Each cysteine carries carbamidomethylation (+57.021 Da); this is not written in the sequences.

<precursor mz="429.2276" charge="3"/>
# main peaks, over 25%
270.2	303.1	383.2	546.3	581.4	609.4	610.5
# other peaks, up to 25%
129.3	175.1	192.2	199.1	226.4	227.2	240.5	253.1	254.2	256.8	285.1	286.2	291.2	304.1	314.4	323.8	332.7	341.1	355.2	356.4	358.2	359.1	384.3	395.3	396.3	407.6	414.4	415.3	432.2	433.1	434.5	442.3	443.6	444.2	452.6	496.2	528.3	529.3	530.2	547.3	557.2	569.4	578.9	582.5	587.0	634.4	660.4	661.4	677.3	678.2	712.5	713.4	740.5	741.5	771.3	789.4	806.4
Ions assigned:
y1+ 175.1
b2-NH3+ 253.1
b2+ 270.2
y2-NH3+ 286.2
y2+ 303.1
a3+ 355.2
b3+ 383.2
b3+ iso1 384.3
y3-H2O+ 414.4
y3+ 432.2
y3+ iso1 433.1
y4-H2O+ 528.3
y4-NH3+ 529.3
y4-NH3+ iso1 530.2
y4+ 546.3
y4+ iso1 547.3
y9++ 587.0
b5+ 609.4
b5+ iso1 610.5
y5+ 677.3
y5+ iso1 678.2
b6+ 740.5
b6+ iso1 741.5
y6+ 806.4
Rank 1: LRIPEMNEQR, probability 99%
Modified residues: none
Elemental formula: C53H92N18O17S
Calculated mass: 1284.6609 Da
Intensity explained: 67%
Backbone bonds with an ion: 9 of 9
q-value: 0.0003
Observed mass: 1284.661 Da

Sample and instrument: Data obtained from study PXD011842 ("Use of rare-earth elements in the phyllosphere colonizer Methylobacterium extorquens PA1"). Sample origin: Methylorubrum extorquens PA1. enzyme=trypsin. Recorded with HCD fragmentation (instrument: Orbitrap Fusion). Fragment tolerance: 0.5 m/z.